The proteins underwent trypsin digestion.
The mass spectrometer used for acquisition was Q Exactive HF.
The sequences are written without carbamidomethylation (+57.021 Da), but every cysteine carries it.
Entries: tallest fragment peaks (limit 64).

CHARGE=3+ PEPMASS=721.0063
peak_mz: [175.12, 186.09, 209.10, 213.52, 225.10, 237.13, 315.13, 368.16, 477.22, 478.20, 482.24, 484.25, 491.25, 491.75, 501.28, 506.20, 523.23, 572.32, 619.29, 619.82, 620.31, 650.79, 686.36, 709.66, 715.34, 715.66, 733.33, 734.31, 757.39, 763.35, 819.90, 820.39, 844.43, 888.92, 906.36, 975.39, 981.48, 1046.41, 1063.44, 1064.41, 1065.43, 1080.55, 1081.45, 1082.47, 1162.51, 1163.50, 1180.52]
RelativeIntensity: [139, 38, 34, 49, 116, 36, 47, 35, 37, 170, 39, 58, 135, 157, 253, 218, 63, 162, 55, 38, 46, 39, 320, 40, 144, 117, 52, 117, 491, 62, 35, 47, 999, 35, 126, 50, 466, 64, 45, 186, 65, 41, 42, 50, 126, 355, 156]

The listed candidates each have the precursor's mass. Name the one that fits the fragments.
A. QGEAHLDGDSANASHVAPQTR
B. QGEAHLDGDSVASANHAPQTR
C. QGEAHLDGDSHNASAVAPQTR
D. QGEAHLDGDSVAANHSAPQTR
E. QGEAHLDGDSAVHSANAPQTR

Answer: E

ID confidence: near certain, 99%
Fragment matches: y1 175.12; b2 186.09; int AH 209.10; int HS 225.10; int VH 237.13; b3 315.13; b4-H2O 368.16; y9-H2O++ 482.24; y4-NH3 484.25; y9++ 491.25; y9++ M+1 491.75; y4 501.28; b5-NH3 506.20; b5 523.23; y5 572.32; b6-NH3 619.29; y12++ 619.82; y6 686.36; parent-NH3+++ 715.34; b7-H2O 733.33; b7-NH3 734.31; y7 757.39; y15++ 763.35; y16++ 819.90; y16++ M+1 820.39; y8 844.43; b9-NH3 906.36; y9 981.48; b11-H2O 1063.44; y10 1080.55; b11 1081.45; b12-H2O 1162.51; b12-NH3 1163.50; b12 1180.52